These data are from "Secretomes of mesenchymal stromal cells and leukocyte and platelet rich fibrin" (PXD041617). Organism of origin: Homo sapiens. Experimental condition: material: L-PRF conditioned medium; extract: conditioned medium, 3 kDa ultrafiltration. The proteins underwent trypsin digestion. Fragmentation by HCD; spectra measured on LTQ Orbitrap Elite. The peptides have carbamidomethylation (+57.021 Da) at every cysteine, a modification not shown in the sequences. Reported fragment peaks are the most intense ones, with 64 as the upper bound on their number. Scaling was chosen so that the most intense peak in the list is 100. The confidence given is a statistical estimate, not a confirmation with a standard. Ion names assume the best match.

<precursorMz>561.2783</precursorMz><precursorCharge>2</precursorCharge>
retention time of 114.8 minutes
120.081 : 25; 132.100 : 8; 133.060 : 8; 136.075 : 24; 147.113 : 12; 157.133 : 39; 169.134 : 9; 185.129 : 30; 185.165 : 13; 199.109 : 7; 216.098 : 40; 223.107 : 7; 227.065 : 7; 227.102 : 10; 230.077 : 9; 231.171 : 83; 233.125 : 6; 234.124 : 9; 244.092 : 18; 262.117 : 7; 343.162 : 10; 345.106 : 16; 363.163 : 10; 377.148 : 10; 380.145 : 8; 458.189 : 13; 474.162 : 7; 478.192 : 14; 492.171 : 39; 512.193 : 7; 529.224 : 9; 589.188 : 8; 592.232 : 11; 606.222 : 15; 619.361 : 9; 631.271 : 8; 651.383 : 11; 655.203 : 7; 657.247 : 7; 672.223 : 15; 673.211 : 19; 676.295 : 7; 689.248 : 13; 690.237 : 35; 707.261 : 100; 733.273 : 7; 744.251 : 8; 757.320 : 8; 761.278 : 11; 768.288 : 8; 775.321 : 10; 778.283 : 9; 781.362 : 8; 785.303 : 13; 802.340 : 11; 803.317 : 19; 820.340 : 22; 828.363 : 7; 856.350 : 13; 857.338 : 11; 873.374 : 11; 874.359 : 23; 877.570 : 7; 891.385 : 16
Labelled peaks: 120.081 = immonium F, 157.133 = internal IA-CO, 185.129 = internal IA, 216.098 = b2, 230.077 = internal DN, 231.171 = y2, 234.124 = internal NF-CO, 262.117 = internal NF, 343.162 = internal NDI, 345.106 = internal DND, 363.163 = b3, 458.189 = internal DNDI, 478.192 = b4, 492.171 = internal FDND, 592.232 = b5, 689.248 = b6-H2O, 690.237 = b6-NH3, 707.261 = b6, 802.340 = b7-H2O, 803.317 = b7-NH3, 820.340 = b7, 873.374 = b8-H2O, 874.359 = b8-NH3, 891.385 = b8
Likeliest peptide: TNFDNDIALV, 99%
Mods: none
Calculated mass: 1120.5401 Da
Bond coverage: 7 of 9
Protein match: Complement C1s subcomponent (C1S, P09871)
Residues: 524-533
Organism: Homo sapiens
Precursor neutral mass: 1120.542 Da
Order not shown by the fragments: T1-N2, L9-V10